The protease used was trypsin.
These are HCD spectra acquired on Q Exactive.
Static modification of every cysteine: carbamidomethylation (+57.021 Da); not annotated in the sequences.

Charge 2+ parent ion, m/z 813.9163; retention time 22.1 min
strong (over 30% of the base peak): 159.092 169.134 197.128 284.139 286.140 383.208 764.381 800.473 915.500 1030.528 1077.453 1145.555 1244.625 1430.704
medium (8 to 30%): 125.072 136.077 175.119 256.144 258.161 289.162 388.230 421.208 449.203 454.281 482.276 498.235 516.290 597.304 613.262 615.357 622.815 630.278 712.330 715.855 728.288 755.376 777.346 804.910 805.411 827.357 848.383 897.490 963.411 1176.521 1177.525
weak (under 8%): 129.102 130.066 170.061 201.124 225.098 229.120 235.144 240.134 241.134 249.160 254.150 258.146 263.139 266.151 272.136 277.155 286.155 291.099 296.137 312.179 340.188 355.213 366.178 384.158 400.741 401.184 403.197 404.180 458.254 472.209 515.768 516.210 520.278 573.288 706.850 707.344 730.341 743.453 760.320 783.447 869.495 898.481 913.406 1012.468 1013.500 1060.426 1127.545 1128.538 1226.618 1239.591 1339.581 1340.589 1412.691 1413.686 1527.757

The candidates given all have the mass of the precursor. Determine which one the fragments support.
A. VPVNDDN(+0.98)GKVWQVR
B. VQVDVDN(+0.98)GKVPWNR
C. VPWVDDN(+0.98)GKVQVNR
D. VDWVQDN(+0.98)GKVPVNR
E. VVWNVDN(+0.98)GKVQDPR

C, which is VPWVDDN(+0.98)GKVQVNR. b and y ions that find a matching peak: 6 for A, 4 for B, 27 for C, 7 for D and 4 for E.

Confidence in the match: 99%
Fragment ions: {"159.09": "immonium W", "169.13": "a2", "175.12": "y1", "197.13": "b2", "256.14": "internal-PW-CO", "258.16": "internal-WV-CO", "272.14": "y2-NH3", "284.14": "internal-PW", "286.16": "internal-WV", "289.16": "y2", "355.21": "a3", "383.21": "b3", "388.23": "y3", "400.74": "y7(2+)", "401.18": "internal-WVD", "454.28": "a4", "458.25": "y8(2+)", "482.28": "b4", "498.24": "internal-PWVD", "515.77": "y9(2+)", "516.21": "internal-WVDD", "516.29": "y4", "597.30": "b5", "613.26": "internal-PWVDD", "615.36": "y5", "622.82": "y11(2+)", "706.85": "y12-H2O(2+)", "707.34": "y12-NH3(2+)", "712.33": "b6", "715.86": "y12(2+)", "728.29": "internal-PWVDDN(+0.98)", "743.45": "y6", "755.38": "y13-H2O(2+)", "764.38": "y13(2+)", "783.45": "y7-NH3", "800.47": "y7", "804.91": "prec-H2O(2+)", "805.41": "prec-H2O(2+) 13C", "827.36": "b7", "898.48": "y8-NH3", "915.50": "y8", "1012.47": "b9", "1013.50": "y9-NH3", "1030.53": "y9", "1127.55": "y10-H2O", "1128.54": "y10-NH3", "1145.56": "y10", "1226.62": "y11-H2O", "1239.59": "b11", "1244.63": "y11", "1412.69": "y12-H2O", "1413.69": "y12-NH3", "1430.70": "y12", "1527.76": "y13"}